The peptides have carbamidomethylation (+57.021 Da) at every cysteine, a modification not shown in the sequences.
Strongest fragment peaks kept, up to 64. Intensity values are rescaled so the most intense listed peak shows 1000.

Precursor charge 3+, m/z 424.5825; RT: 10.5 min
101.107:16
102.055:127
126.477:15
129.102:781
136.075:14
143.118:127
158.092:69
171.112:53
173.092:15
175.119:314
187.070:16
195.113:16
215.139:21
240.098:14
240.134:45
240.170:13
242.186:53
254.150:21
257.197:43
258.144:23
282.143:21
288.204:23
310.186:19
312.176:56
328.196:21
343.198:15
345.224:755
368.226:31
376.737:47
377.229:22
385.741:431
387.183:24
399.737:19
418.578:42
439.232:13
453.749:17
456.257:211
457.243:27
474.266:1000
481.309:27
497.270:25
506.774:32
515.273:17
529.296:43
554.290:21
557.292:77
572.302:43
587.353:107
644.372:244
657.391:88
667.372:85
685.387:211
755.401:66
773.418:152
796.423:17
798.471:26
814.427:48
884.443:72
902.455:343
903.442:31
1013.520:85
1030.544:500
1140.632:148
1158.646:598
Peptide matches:
#1 LKKEEGLEGLR (99%)
Modifications: none
Taxon: Sordaria macrospora
Interpreted peaks:
* 101.107 = Imm-K
* 102.055 = Imm-E
* 143.118 = GL-CO internal
* 158.092 = y1-NH3
* 171.112 = GL internal
* 175.119 = y1
* 187.070 = EG internal
* 240.134 = KE-H2O internal
* 242.186 = b2
* 257.197 = KK internal
* 258.144 = KE internal
* 288.204 = y2
* 328.196 = y3-NH3
* 343.198 = b6^2
* 345.224 = y3
* 399.737 = b7^2
* 418.578 = parent-H2O^3
* 456.257 = y4-H2O
* 457.243 = y4-NH3
* 474.266 = y4
* 481.309 = b4-H2O
* 506.774 = y9-H2O^2
* 587.353 = y5
* 644.372 = y6
* 657.391 = a6
* 667.372 = b6-H2O
* 685.387 = b6
* 755.401 = y7-H2O
* 773.418 = y7
* 798.471 = b7
* 884.443 = y8-H2O
* 902.455 = y8
* 1013.520 = y9-NH3
* 1030.544 = y9
* 1140.632 = y10-H2O
* 1158.646 = y10

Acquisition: The biological material was derived from Sordaria macrospora. Digestion: trypsin.